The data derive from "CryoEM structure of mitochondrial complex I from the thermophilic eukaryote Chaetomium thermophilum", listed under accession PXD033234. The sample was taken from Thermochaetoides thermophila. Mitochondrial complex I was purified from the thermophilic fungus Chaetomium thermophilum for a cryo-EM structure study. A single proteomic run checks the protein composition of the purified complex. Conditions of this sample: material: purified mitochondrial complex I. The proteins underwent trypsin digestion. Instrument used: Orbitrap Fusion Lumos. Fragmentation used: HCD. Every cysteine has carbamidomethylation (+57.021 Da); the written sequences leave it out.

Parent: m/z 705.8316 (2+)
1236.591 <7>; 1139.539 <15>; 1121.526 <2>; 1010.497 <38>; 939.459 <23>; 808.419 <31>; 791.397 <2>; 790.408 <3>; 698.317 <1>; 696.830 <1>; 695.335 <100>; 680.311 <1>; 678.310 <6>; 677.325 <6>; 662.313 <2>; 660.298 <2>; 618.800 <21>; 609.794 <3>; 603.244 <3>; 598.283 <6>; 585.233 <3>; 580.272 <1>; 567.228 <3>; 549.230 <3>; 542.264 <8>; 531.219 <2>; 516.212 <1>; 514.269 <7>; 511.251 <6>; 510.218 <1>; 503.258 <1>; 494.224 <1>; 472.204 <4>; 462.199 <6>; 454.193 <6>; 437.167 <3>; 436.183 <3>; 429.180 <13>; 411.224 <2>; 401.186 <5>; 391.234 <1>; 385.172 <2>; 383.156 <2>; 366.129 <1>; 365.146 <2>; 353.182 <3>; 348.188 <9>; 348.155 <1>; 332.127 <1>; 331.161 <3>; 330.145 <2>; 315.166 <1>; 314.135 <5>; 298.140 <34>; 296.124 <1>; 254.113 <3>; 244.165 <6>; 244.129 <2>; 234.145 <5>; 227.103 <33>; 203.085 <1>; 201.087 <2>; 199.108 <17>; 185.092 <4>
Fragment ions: 234.145 y(2), 348.188 y(3), 511.251 y(4), 598.283 y(5), 695.335 y(6), 808.419 y(7), 939.459 y(8), 1010.497 y(9), 1139.539 y(10), 1236.591 y(11), 618.800 y(11)++, 662.313 y(12)++, 472.204 b(5), 603.244 b(6), 331.161 y(3)-NH3, 494.224 y(4)-NH3, 580.272 y(5)-H2O, 677.325 y(6)-H2O, 678.310 y(6)-NH3, 790.408 y(7)-H2O, 791.397 y(7)-NH3, 1121.526 y(10)-H2O, 609.794 y(11)-H2O++, 254.113 b(3)-H2O, 383.156 b(4)-H2O, 454.193 b(5)-H2O, 585.233 b(6)-H2O, 698.317 b(7)-H2O, 244.129 a(3), 696.830 parent-H2O++, 185.092 SP internal, 199.108 PE-CO internal, 201.087 EA internal, 203.085 AM internal, 227.103 PE internal, 296.124 SPE-H2O internal, 298.140 PEA internal, 314.135 SPE internal, 330.145 PSY-H2O internal, 332.127 EAM internal, 348.155 PSY internal, 365.146 SYN internal, 385.172 SPEA internal, 429.180 PEAM internal, 462.199 PSYN internal, 542.264 PEAML internal, 549.230 PSYNS internal
Shortlist:
- SSPEAMLPSYNSK (high)
PTMs: none
Calculated mass: 1409.6497 Da
Explained intensity: 91%
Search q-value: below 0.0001
Protein: Phosphotransferase (CTHT_0041180, G0SA67)
Precursor neutral mass: 1409.649 Da
Residues whose order the peaks leave open: S12-K13